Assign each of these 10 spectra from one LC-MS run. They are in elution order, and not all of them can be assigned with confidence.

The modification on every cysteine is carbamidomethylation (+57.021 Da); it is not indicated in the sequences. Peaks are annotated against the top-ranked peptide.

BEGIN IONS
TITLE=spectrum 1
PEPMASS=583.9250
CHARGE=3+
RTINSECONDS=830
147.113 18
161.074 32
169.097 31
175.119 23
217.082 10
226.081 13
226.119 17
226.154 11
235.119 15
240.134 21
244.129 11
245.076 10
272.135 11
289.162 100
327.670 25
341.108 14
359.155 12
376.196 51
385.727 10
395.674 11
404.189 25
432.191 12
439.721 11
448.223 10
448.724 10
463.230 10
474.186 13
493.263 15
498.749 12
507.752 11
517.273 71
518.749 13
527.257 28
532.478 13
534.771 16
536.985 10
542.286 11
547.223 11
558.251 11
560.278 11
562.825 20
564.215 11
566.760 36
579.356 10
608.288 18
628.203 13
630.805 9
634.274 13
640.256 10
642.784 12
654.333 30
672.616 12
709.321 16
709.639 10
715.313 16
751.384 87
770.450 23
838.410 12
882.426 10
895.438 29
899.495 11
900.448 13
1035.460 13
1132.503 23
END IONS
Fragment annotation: 147.113 y(1) | 493.263 y(5) | 608.288 y(6) | 1035.460 y(10) | 1132.503 y(11) | 566.760 y(11)^2 | 630.805 y(12)^2 | 715.313 b(6) | 558.251 y(11)-NH3^2 | 226.081 b(2)-H2O | 341.108 b(3)-H2O
Possible sequences:
1. ENDMKPPDNTDSASTK	strong, 90%
From protein: G protein-regulated inducer of neurite outgrowth 1 (Gprin1, Q3UNH4); Neutral mass: 1748.753 Da

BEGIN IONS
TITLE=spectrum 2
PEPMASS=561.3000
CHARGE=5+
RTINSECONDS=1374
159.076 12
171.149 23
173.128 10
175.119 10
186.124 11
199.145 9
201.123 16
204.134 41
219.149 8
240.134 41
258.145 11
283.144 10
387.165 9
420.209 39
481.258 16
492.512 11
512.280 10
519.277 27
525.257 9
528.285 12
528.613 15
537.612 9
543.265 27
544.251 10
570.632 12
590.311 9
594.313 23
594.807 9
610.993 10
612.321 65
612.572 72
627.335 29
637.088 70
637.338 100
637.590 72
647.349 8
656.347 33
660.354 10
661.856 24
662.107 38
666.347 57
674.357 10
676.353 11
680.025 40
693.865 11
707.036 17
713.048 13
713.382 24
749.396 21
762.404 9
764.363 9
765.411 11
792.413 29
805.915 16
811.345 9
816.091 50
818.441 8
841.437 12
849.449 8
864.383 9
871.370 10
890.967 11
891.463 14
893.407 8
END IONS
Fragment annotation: 204.134 y(2) | 420.209 y(4) | 519.277 y(5) | 666.347 y(6) | 765.411 y(7) | 749.396 y(20)^3 | 792.413 y(21)^3 | 816.091 y(22)^3 | 159.076 b(2) | 258.145 b(3) | 656.347 b(18)^3 | 680.025 b(19)^3 | 713.048 b(20)^3 | 186.124 y(2)-H2O | 818.441 y(8)-H2O | 528.285 y(10)-NH3^2 | 240.134 b(3)-H2O | 713.382 b(20)^3 isotope
Possible sequences:
1. GTVVAEKDRPHEGTRPVHAVFVSEGK	strong, 90%
From protein: Coronin-1A (Coro1a, O89053); Neutral mass: 2801.464 Da

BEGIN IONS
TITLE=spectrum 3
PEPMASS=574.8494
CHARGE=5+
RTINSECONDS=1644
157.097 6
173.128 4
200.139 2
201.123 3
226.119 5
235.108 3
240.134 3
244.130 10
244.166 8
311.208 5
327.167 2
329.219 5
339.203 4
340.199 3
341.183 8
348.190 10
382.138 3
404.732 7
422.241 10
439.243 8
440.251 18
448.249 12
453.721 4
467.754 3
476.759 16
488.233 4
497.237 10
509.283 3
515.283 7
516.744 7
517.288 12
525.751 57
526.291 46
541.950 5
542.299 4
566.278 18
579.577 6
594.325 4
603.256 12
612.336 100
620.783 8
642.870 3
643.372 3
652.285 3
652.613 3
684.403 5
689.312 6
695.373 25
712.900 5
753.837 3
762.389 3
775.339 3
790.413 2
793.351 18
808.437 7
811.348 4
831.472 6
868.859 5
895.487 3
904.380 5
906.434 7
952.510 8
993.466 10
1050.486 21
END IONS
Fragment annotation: 620.783 y(10)^2 | 689.312 y(11)^2 | 753.837 y(12)^2 | 811.348 y(13)^2 | 868.859 y(14)^2 | 579.577 y(14)^3 | 904.380 y(15)^2 | 603.256 y(15)^3 | 652.285 y(16)^3 | 200.139 b(2)
Possible sequences:
1. AKDVGSENDFADDEHSTFEDNESRR	strong, 90%
From protein: Sodium channel protein type 1 subunit alpha (Scn1a, A2APX8); Neutral mass: 2869.211 Da

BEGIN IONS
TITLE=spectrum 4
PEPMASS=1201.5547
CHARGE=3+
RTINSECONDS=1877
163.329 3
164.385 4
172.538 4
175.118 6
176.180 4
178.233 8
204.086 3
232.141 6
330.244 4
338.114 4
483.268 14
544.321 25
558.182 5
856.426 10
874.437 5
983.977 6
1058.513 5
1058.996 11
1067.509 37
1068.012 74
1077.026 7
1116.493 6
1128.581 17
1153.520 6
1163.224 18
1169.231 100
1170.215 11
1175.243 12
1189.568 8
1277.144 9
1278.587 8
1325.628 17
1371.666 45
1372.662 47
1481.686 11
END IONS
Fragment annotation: 175.118 y(1) | 232.141 y(2) | 544.321 y(5) | 1116.493 y(21)^2 | 483.268 b(5) | 1128.581 b(12) | 1371.666 b(15) | 856.426 y(9)-H3PO4 | 1067.509 y(21)-H3PO4^2 | 1068.012 y(21)-H3PO4^2 isotope | 1372.662 b(15) isotope
Possible sequences:
1. ASAPRPPPAPADGADPAPVEESEARPDGEGS(ph)PSKGR	weak, 40%
2. ASAPRPPPAPADGADPAPVEES(ph)EARPDGEGSPSKGR	very weak, 15%
3. none of these	weak, 45%
Neutral mass: 3601.642 Da

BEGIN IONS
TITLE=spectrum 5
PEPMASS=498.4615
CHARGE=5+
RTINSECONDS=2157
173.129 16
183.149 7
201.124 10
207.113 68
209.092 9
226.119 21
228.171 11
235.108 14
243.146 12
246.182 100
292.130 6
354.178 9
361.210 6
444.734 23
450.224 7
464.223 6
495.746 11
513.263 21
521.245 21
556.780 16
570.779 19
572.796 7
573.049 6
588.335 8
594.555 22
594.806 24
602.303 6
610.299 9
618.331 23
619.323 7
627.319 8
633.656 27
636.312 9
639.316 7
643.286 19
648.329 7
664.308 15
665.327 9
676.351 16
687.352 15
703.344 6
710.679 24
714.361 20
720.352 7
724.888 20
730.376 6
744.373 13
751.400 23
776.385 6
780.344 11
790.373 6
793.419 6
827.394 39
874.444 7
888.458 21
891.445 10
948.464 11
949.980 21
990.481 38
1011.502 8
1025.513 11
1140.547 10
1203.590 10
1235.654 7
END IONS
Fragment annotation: 246.182 y(2) | 361.210 y(3) | 588.335 y(5) | 751.400 y(6) | 888.458 y(7) | 444.734 y(7)^2 | 1025.513 y(8) | 513.263 y(8)^2 | 1235.654 y(10) | 618.331 y(10)^2 | 724.888 y(13)^2 | 793.419 y(14)^2 | 949.980 y(17)^2 | 633.656 y(17)^3 | 676.351 y(18)^3 | 201.124 b(2) | 627.319 b(12)^2 | 228.171 y(2)-H2O | 173.129 a(2) | 648.329 int. PIHHY | 776.385 int. PIHHYQ
Possible sequences:
1. ISFNKPESHGGVPIHHYQVDVK	very strong, 99%
From protein: Neural cell adhesion molecule 2 (Ncam2, O35136); Neutral mass: 2487.271 Da

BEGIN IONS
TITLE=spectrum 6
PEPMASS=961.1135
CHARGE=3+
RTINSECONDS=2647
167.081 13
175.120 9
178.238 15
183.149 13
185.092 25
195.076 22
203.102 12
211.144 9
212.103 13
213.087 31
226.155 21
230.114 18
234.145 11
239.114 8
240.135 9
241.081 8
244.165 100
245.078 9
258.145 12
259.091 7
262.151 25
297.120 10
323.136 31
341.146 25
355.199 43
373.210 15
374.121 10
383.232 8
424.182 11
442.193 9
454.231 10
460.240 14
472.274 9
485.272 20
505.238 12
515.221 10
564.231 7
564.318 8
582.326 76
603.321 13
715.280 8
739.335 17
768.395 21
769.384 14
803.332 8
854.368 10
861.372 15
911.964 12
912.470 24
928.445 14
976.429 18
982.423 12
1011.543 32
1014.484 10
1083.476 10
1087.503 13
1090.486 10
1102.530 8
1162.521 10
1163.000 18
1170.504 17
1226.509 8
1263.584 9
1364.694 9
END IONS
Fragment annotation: 175.120 y(1) | 262.151 y(2) | 505.238 y(4) | 739.335 y(6) | 854.368 y(7) | 982.423 y(8) | 1083.476 y(9) | 1170.504 y(10) | 203.102 b(2) | 258.145 b(5)^2 | 1014.484 b(19)^2 | 185.092 b(2)-H2O | 928.445 prec-H3PO4^3
Possible sequences:
1. TTSKPLIS(ph)VTAQSSTESTQDAYQDSR	very weak, 25%
2. TTS(ph)KPLISVTAQSSTESTQDAYQDSR	very weak, 15%
3. T(ph)TSKPLISVTAQSSTESTQDAYQDSR	very weak, 10%
4. TTSKPLISVTAQS(ph)STESTQDAYQDSR	very weak, 10%
5. none of these	weak, 40%
Neutral mass: 2880.319 Da

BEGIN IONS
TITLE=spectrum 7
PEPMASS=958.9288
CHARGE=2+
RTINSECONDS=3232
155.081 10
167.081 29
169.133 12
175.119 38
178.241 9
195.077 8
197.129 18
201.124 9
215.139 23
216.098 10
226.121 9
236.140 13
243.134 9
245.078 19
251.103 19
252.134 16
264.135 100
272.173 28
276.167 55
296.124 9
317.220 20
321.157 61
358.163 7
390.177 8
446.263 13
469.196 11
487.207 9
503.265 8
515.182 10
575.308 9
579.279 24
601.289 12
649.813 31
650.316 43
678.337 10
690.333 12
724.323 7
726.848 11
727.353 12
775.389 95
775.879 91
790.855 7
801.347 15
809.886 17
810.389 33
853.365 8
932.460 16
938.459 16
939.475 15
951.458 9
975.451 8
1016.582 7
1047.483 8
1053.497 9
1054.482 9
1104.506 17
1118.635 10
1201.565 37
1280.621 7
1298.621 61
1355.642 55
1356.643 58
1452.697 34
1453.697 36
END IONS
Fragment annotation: 317.220 y(3) | 446.263 y(4) | 575.308 y(5) | 690.333 y(6) | 932.460 y(8) | 1047.483 y(9) | 1104.506 y(10) | 1201.565 y(11) | 601.289 y(11)^2 | 1298.621 y(12) | 649.813 y(12)^2 | 1355.642 y(13) | 1452.697 y(14) | 726.848 y(14)^2 | 201.124 b(2) | 1280.621 y(12)-H2O | 809.886 y(16)-H3PO4^2 | 252.134 int. PPG | 358.163 int. DLE | 487.207 int. LEDE | 503.265 int. PPGPPG | 650.316 y(12)^2 isotope | 727.353 y(14)^2 isotope | 810.389 y(16)-H3PO4^2 isotope | 1356.643 y(13) isotope | 1453.697 y(14) isotope
Possible sequences:
1. ISS(ph)PPGPPGDLEDEEGLK	very strong, 99%
From protein: GRB10-interacting GYF protein 1 (Gigyf1, Q99MR1); Neutral mass: 1915.843 Da

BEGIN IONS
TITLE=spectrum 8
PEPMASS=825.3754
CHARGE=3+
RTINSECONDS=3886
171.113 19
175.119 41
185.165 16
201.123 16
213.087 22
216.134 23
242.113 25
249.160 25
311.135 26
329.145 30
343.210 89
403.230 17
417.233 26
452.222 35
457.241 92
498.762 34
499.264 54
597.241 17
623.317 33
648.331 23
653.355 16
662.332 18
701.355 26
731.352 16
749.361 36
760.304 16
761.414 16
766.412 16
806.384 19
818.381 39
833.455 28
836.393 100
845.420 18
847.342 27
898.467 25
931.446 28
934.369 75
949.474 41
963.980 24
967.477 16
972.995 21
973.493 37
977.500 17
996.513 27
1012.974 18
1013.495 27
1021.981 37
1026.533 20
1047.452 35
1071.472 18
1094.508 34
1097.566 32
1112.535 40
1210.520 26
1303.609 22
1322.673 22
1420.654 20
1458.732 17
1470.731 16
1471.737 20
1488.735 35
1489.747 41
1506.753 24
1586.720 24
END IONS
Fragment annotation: 175.119 y(1) | 343.210 y(3) | 597.241 y(5) | 760.304 y(6) | 847.342 y(7) | 934.369 y(8) | 1047.452 y(9) | 1210.520 y(10) | 1420.654 y(12) | 171.113 b(2) | 499.264 y(5)-H3PO4 | 662.332 y(6)-H3PO4 | 749.361 y(7)-H3PO4 | 836.393 y(8)-H3PO4 | 949.474 y(9)-H3PO4 | 1112.535 y(10)-H3PO4 | 1322.673 y(12)-H3PO4 | 1586.720 y(14)-H3PO4 | 1021.981 y(19)-H3PO4^2 | 242.113 int. PGS | 329.145 int. PGSS | 457.241 int. PGSSK
Possible sequences:
1. GLYPGSSKPS(ph)PIYISSYSS(ph)PAR	weak, 55%
2. GLYPGS(ph)SKPSPIYISSYSS(ph)PAR	very weak, 15%
3. GLYPGSS(ph)KPSPIYISSYSS(ph)PAR	very weak, 15%
4. GLYPGSSKPS(ph)PIYISSYS(ph)SPAR	very weak, 5%
From protein: Plakophilin-4 (Pkp4, Q68FH0); Neutral mass: 2473.104 Da

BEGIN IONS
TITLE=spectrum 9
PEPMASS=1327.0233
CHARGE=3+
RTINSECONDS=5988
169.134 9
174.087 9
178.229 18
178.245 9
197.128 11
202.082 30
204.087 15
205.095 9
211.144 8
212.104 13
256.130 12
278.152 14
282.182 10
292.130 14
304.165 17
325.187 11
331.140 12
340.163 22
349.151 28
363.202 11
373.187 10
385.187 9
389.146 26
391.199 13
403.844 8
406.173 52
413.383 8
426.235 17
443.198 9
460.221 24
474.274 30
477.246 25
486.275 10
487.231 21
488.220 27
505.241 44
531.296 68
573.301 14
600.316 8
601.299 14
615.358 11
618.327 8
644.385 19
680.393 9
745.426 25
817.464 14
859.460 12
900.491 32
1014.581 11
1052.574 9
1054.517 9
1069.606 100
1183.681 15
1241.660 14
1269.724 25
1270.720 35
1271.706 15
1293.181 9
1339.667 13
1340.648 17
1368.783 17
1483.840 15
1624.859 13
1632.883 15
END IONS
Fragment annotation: 278.152 y(2) | 474.274 y(4) | 531.296 y(5) | 644.385 y(6) | 745.426 y(7) | 859.460 y(8) | 1069.606 y(10) | 1269.724 y(12) | 1368.783 y(13) | 202.082 b(2) | 349.151 b(3) | 406.173 b(4) | 505.241 b(5) | 618.327 b(6) | 1052.574 y(10)-NH3 | 331.140 b(3)-H2O | 389.146 b(4)-NH3 | 487.231 b(5)-H2O | 488.220 b(5)-NH3 | 600.316 b(6)-H2O | 601.299 b(6)-NH3 | 174.087 a(2) | 477.246 a(5) | 169.134 int. PV-CO | 197.128 int. PV | 205.095 int. FG | 211.144 int. IP | 212.104 int. PN | 282.182 int. PLA | 292.130 int. SFG | 304.165 int. FGV | 325.187 int. PLN | 340.163 int. PNQ | 391.199 int. SFGV | 426.235 int. PLNT | 1270.720 y(12) isotope
Possible sequences:
1. NSFGVIPSTPLAIHT(ph)PLMPNQSIDVSLPLNTLGPVMK	very weak, 30%
2. NSFGVIPST(ph)PLAIHTPLMPNQSIDVSLPLNTLGPVMK	very weak, 25%
3. NSFGVIPSTPLAIHTPLMPNQS(ph)IDVSLPLNTLGPVMK	very weak, 25%
4. NSFGVIPS(ph)TPLAIHTPLMPNQSIDVSLPLNTLGPVMK	very weak, 10%
From protein: AP-2 complex subunit beta (Ap2b1, Q9DBG3); Neutral mass: 3978.048 Da

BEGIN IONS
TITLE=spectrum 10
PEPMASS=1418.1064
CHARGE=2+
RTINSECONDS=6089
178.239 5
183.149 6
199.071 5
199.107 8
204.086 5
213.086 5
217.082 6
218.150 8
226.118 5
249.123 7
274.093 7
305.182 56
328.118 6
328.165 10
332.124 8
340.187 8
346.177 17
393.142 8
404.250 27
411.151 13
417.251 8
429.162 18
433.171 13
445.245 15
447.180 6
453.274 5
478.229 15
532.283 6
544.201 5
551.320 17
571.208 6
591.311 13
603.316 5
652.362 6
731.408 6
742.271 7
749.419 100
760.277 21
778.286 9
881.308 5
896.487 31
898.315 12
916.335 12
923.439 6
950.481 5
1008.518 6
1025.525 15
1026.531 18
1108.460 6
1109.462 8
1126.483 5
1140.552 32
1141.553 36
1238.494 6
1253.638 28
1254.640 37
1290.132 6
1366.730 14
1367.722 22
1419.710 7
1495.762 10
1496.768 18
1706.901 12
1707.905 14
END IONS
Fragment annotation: 218.150 y(2) | 305.182 y(3) | 404.250 y(4) | 551.320 y(5) | 652.362 y(6) | 749.419 y(7) | 896.487 y(8) | 1025.525 y(9) | 1140.552 y(10) | 1253.638 y(11) | 1366.730 y(12) | 1495.762 y(13) | 217.082 b(2) | 731.408 y(7)-H2O | 199.071 b(2)-H2O | 328.118 b(3)-H2O | 429.162 b(4)-H2O | 778.286 b(7)-H2O | 199.107 int. PT | 249.123 int. TF | 328.165 int. FPT-H2O | 340.187 int. PIE | 346.177 int. FPT | 445.245 int. PTFV | 453.274 int. PIEI | 603.316 int. PTFVSA | 1026.531 y(9) isotope | 1141.553 y(10) isotope | 1254.640 y(11) isotope | 1367.722 y(12) isotope | 1496.768 y(13) isotope
Possible sequences:
1. ESETFSDS(ph)S(ph)PIEIIDEFPTFVSAK	weak, 45%
2. ESETFS(ph)DSS(ph)PIEIIDEFPTFVSAK	weak, 40%
3. ESETFS(ph)DS(ph)SPIEIIDEFPTFVSAK	very weak, 10%
From protein: Reticulon-4 (Rtn4, Q99P72); Neutral mass: 2834.198 Da

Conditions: The sample was taken from Mus musculus. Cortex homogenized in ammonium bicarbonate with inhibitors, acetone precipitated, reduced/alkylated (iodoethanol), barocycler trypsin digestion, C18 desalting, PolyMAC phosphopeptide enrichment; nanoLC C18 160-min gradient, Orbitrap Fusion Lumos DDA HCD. Conditions of this sample: strain: C57; material: sensorimotor cortex homogenate; treatment: alpha-synuclein preformed fibrils; time: 3 months post-injection; extract: phosphopeptide enrichment (PolyMAC). Protease: trypsin. Measured on Orbitrap Fusion Lumos (HCD).